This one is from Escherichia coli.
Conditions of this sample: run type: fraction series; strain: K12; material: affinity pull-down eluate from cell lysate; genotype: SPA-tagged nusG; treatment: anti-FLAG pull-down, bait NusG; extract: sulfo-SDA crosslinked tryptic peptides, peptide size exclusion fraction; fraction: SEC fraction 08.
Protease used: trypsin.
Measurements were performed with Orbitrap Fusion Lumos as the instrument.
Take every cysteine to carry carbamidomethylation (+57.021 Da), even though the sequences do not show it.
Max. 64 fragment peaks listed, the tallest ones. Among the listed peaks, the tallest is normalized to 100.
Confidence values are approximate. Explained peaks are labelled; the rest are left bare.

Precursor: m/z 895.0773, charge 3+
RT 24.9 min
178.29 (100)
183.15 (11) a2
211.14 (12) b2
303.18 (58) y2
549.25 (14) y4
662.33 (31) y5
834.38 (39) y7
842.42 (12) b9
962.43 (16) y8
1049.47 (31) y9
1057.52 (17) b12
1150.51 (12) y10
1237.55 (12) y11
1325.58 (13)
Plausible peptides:
1. LPPASSSTTSGASNTSSTSQGDIMDQR - 90%
Mods: none; Calculated monoisotopic mass: 2682.2039 Da; Bond coverage: 11 of 26; From protein: Protein HflK (hflK, P0ABC8); Residues: 379-405; Precursor neutral mass: 2682.210 Da